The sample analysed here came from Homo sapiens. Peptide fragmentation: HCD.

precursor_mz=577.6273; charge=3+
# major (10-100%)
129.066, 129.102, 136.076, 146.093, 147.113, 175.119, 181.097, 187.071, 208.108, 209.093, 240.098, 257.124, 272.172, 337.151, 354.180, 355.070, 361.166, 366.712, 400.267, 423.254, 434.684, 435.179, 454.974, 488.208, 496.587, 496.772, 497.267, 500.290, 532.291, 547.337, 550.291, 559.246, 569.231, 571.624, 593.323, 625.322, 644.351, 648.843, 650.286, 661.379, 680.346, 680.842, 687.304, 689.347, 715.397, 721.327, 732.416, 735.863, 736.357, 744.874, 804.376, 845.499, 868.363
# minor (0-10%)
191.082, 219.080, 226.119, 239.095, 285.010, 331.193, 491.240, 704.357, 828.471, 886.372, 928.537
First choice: QPQQGEAM(ox)LANFKPR
Estimated confidence: 99%
Elemental formula: C74H119N23O23S | Monoisotopic mass: 1729.8570 Da | Share of listed intensity explained: 67% | Protein match: Gigaxonin (GAN, Q9H2C0) | Species: Homo sapiens | Neutral mass: 1729.860 Da
Ion assignments: y5 (661.379); y6 (732.416); y2 (272.172); y11++ (625.322); b3-NH3 (337.151); b2-NH3 (209.093); p-H2O+++ (571.624); y7 (845.499); b7-H2O (721.327); y4 (547.337); b8-H2O (868.363); y11-CH4SO++ (593.323); y9++ (532.291); y3 (400.267); b2-H2O (208.108); y5-NH3 (644.351); y12-NH3++ (680.842); b6-H2O (650.286); b3 (354.180); y6++ (366.712); y13-NH3++ (744.874); y8++ (496.772); y7++ (423.254); y9-CH4SO++ (500.290); y12-H2O++ (680.346); internal QQ (257.124); y1 (175.119); y12++ (689.347); internal GE (187.071); y5++ (331.193); b8 (886.372); y8-CH4SO (928.537); y7-NH3 (828.471); b2 (226.119); internal AM(ox) (219.080)